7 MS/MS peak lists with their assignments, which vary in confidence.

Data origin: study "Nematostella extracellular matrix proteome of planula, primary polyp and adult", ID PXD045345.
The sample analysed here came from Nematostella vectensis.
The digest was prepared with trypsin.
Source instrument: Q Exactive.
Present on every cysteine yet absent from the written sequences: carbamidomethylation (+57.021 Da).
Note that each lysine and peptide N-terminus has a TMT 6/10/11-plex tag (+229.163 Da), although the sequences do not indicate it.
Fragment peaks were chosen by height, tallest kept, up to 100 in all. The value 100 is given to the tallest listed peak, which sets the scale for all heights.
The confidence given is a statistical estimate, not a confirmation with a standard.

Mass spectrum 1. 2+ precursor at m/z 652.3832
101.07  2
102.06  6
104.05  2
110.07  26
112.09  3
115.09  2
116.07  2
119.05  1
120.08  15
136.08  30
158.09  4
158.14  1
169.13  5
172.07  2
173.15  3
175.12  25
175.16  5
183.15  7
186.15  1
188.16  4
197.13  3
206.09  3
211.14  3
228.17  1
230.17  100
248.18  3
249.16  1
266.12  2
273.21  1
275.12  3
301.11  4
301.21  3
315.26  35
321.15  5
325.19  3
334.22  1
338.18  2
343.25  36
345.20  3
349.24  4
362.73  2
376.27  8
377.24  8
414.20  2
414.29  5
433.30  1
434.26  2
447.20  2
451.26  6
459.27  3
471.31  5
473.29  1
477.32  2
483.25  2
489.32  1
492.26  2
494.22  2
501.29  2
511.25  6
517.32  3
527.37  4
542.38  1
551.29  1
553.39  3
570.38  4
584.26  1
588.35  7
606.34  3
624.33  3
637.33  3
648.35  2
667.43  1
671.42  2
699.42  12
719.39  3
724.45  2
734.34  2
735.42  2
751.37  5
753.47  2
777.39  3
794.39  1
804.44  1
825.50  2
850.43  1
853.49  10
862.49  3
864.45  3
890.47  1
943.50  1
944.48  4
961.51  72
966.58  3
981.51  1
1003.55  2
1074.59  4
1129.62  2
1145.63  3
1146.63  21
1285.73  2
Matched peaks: none
Peptide candidates: unassigned

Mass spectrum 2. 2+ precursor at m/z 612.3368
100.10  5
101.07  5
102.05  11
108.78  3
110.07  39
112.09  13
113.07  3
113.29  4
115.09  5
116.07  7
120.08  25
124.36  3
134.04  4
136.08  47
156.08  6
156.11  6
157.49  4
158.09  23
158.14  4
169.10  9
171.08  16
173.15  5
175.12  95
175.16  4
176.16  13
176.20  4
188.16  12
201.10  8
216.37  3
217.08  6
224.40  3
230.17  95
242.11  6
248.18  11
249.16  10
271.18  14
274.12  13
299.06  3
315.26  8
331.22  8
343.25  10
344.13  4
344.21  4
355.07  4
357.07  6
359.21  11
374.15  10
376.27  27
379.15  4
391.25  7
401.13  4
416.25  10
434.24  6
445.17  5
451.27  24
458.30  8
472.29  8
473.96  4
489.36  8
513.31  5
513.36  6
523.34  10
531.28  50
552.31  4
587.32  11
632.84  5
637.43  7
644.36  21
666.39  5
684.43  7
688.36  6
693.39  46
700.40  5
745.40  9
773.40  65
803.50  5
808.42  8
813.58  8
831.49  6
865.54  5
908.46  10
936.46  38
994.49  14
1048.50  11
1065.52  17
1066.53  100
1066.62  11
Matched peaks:
| m/z | ion |
|---|---|
| 102.05 | immonium E |
| 112.09 | immonium R-NH3 |
| 136.08 | immonium Y |
| 158.09 | y1-NH3 |
| 175.12 | y1 |
| 230.17 | intact tag |
| 271.18 | y2-NH3 |
| 416.25 | b1 |
| 434.24 | y3-NH3 |
| 451.27 | y3 |
| 531.28 | b2 |
| 644.36 | b3 |
| 693.39 | y5 |
| 745.40 | a4 |
| 773.40 | b4 |
| 808.42 | y6 |
| 908.46 | a5 |
| 936.46 | b5 |
Peptide candidates: {"WDIEYLR": "highly likely, 85%"}
Elemental formula: C55[13C]4H87N12[15N]O15; Share of listed intensity explained: 48%

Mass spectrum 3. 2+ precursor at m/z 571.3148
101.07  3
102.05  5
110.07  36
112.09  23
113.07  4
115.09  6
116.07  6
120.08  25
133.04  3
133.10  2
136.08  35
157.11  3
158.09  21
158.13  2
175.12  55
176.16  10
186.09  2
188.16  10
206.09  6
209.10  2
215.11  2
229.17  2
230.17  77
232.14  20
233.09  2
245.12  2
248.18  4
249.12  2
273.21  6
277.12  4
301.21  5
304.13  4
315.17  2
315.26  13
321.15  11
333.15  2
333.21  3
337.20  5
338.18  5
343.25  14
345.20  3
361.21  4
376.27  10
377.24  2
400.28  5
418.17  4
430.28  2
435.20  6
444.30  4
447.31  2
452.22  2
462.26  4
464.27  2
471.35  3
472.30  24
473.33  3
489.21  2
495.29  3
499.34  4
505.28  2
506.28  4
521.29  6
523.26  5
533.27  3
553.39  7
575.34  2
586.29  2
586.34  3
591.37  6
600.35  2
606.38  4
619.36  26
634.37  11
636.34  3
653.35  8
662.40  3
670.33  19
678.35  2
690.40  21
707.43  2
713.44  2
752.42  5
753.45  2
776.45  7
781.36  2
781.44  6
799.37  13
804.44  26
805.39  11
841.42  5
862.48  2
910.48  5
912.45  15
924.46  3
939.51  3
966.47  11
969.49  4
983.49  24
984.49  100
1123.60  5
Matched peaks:
| m/z | ion |
|---|---|
| 102.05 | immonium E |
| 112.09 | immonium R-NH3 |
| 120.08 | immonium F |
| 136.08 | immonium Y |
| 157.11 | y1-H2O |
| 158.09 | y1-NH3 |
| 175.12 | y1 |
| 230.17 | intact tag |
| 315.26 | a1 |
| 321.15 | y2-NH3 |
| 333.15 | internal-FAN |
| 338.18 | y2 |
| 343.25 | b1 |
| 435.20 | y3-NH3 |
| 444.30 | a2 |
| 452.22 | y3 |
| 472.30 | b2 |
| 523.26 | y4 |
| 591.37 | a3 |
| 619.36 | b3 |
| 662.40 | a4 |
| 670.33 | y5 |
| 690.40 | b4 |
| 776.45 | a5 |
| 781.36 | y6-H2O |
| 799.37 | y6 |
| 804.44 | b5 |
Peptide candidates: {"LEFANYR": "highly likely, 95%"}
Elemental formula: C50[13C]4H81N12[15N]O14; Share of listed intensity explained: 49%

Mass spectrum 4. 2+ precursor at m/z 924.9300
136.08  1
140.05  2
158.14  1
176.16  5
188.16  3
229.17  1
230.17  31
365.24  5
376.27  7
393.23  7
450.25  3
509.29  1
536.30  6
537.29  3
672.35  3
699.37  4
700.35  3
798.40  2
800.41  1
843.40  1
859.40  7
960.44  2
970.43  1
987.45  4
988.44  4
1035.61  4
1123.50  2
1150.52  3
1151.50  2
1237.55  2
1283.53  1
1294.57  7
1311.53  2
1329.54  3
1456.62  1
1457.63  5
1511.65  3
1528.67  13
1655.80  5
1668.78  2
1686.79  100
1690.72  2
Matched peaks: none
Peptide candidates: no peptide assigned

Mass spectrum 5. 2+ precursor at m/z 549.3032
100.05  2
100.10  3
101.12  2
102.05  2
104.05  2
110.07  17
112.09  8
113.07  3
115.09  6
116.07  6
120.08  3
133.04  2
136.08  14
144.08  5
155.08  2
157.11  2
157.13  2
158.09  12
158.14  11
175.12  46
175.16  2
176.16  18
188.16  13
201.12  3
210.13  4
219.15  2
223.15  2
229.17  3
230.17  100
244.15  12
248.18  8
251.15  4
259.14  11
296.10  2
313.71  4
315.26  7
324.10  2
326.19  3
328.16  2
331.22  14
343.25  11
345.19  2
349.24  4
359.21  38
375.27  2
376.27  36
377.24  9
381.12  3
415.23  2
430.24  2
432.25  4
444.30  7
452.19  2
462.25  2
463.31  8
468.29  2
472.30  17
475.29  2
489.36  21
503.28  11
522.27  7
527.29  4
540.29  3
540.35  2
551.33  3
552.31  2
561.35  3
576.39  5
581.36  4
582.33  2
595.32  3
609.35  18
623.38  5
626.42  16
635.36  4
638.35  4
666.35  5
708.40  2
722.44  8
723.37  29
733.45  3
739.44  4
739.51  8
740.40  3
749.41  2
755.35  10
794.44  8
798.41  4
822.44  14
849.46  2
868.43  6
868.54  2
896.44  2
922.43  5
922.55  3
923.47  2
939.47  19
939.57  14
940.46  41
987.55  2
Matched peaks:
| m/z | ion |
|---|---|
| 112.09 | immonium R-NH3 |
| 133.04 | immonium C(cam) |
| 136.08 | immonium Y |
| 157.11 | y1-H2O |
| 158.09 | y1-NH3 |
| 175.12 | y1 |
| 230.17 | intact tag |
| 259.14 | y2-NH3 |
| 315.26 | a1 |
| 343.25 | b1 |
| 381.12 | internal-CYG |
| 415.23 | y4-NH3 |
| 432.25 | y4 |
| 475.29 | a2 |
| 503.28 | b2 |
| 540.29 | precursor-H2O++ |
| 595.32 | y5 |
| 638.35 | a3 |
| 666.35 | b3 |
| 723.37 | b4 |
| 755.35 | y6 |
| 794.44 | a5 |
| 822.44 | b5 |
Peptide candidates: {"LCYGVTR": "highly likely, 90%"}
Elemental formula: C45[13C]4H81N12[15N]O13S; Share of listed intensity explained: 38%

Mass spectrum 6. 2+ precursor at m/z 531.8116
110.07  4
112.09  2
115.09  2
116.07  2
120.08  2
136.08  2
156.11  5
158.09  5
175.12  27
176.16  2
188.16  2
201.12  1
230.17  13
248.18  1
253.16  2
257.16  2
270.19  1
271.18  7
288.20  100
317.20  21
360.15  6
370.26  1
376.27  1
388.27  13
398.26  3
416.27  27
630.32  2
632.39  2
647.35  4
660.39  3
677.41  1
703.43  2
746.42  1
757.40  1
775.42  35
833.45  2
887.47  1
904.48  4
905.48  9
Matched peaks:
| m/z | ion |
|---|---|
| 112.09 | immonium R-NH3 |
| 120.08 | immonium F |
| 158.09 | y1-NH3 |
| 175.12 | y1 |
| 230.17 | intact tag |
| 270.19 | y2-H2O |
| 271.18 | y2-NH3 |
| 288.20 | y2 |
| 317.20 | b1 |
| 360.15 | internal-PFD |
| 388.27 | a2 |
| 398.26 | b2-H2O |
| 416.27 | b2 |
| 630.32 | y5-NH3 |
| 632.39 | a4 |
| 647.35 | y5 |
| 660.39 | b4 |
| 746.42 | y6 |
| 757.40 | b5-H2O |
| 775.42 | b5 |
Peptide candidates: {"SVPFDIR": "more likely than not, 80%"}

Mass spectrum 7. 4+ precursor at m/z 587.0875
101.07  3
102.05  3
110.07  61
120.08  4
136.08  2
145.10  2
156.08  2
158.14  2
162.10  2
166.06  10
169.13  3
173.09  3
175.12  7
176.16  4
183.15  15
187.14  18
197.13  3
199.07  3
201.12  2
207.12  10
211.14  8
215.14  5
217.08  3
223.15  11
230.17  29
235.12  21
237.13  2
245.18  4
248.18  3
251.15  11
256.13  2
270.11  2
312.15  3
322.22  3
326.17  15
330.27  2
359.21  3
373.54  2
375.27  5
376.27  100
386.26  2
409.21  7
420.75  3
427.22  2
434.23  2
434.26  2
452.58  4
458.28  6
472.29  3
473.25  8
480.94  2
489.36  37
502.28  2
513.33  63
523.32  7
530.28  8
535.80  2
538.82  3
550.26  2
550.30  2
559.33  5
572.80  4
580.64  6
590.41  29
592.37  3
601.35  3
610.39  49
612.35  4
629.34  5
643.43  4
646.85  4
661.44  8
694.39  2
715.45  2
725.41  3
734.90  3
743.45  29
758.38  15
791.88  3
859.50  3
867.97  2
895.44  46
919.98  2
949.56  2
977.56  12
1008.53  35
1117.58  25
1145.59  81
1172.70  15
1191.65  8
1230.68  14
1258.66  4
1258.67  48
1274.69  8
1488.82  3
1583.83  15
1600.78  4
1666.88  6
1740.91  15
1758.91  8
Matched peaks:
| m/z | ion |
|---|---|
| 102.05 | immonium E |
| 110.07 | immonium H |
| 145.10 | internal-TA-CO |
| 173.09 | internal-TA |
| 183.15 | internal-IP-CO |
| 187.14 | internal-TL-CO |
| 197.13 | internal-TL-H2O |
| 199.07 | internal-DT-H2O |
| 211.14 | internal-IP |
| 215.14 | internal-TL |
| 217.08 | internal-DT |
| 223.15 | internal-HL-CO |
| 230.17 | intact tag |
| 245.18 | y2++ |
| 251.15 | internal-HL |
| 322.22 | y4-H2O++ |
| 326.17 | internal-PLD |
| 376.27 | y1 |
| 427.22 | internal-PLDT |
| 452.58 | b11+++ |
| 473.25 | b3 |
| 489.36 | y2 |
| 502.28 | a4 |
| 530.28 | b4 |
| 590.41 | y3 |
| 601.35 | a5 |
| 629.34 | b5 |
| 643.43 | y4-H2O |
| 661.44 | y4 |
| 734.90 | b12++ |
| 758.38 | b6 |
| 859.50 | y6-H2O |
| 895.44 | b7 |
| 919.98 | b16-H2O++ |
| 1008.53 | b8 |
| 1145.59 | b9 |
| 1230.68 | a10 |
| 1258.67 | b10 |
| 1583.83 | b13 |
| 1666.88 | b14-H2O |
Peptide candidates: {"GADGVEHLHIPLDTATLK": "almost certain, 99%"}
Elemental formula: C99[13C]8H175N25[15N]2O31; Share of listed intensity explained: 61%